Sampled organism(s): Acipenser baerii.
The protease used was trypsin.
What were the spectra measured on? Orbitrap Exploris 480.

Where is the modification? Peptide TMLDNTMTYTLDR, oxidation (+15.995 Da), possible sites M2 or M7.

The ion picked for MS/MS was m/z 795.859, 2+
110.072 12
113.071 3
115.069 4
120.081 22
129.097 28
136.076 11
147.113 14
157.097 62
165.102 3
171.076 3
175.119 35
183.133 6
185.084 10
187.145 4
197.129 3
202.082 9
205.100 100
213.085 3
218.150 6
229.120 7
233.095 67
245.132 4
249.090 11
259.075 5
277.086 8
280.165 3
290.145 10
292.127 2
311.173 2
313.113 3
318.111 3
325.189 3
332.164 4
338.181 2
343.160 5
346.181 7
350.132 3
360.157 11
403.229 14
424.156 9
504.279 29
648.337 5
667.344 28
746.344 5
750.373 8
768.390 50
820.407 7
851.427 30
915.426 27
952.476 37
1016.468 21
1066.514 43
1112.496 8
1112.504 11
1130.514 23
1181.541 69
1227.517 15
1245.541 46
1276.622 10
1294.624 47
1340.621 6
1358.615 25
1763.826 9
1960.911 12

The residue carrying it is M7: TMLDNTM[Oxidation]TYTLDR. The ions b2 at 233.095, y7 at 915.426 and y10 at 1245.541 fit M7 and not M2.

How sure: 0.99
Peaks accounted for:
136.08 imm Y
175.12 y1
205.10 a2
229.12 int(LD)
233.10 b2
245.13 int(ML)
249.09 int(TM[Oxidation])
290.15 y2
343.16 int(LDN)
346.18 b3
360.16 int(MLD)
403.23 y3
504.28 y4
667.34 y5
750.37 y6-H2O
768.39 y6
851.43 y7-CH4SO
915.43 y7
952.48 y8-CH4SO
1016.47 y8
1066.51 y9-CH4SO
1112.50 y9-H2O
1130.51 y9
1181.54 y10-CH4SO
1227.52 y10-H2O
1245.54 y10
1294.62 y11-CH4SO
1340.62 y11-H2O
1358.62 y11